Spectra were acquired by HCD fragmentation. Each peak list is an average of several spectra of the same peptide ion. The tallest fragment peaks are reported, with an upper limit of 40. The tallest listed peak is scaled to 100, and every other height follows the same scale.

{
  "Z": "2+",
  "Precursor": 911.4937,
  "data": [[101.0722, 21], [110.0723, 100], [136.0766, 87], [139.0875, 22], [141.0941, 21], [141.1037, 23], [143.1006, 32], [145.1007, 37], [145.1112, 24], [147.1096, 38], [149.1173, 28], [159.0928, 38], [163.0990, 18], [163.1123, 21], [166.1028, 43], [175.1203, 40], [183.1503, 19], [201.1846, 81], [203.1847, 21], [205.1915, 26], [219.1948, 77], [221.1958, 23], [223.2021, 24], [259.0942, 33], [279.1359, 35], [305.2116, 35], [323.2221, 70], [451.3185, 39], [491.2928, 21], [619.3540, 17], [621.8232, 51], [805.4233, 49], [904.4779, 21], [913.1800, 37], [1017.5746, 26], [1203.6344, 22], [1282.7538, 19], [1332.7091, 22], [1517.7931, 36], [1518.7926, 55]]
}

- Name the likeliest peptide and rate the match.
  [+304.2054]-WQGEVIPGEISFR (0.99)

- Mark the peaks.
    175.12 y1
  1203.63 y11
  491.29 b1
  619.35 b2
  805.42 b4
  904.48 b5
  1017.57 b6
  101.07 immonium Q
  159.09 immonium W
  305.21 cleaved tag

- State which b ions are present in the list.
  b1, b2, b4, b5 and b6.

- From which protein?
  Iron-sulfur cluster carrier protein (mrp, P0AF08), residues 355 to 367.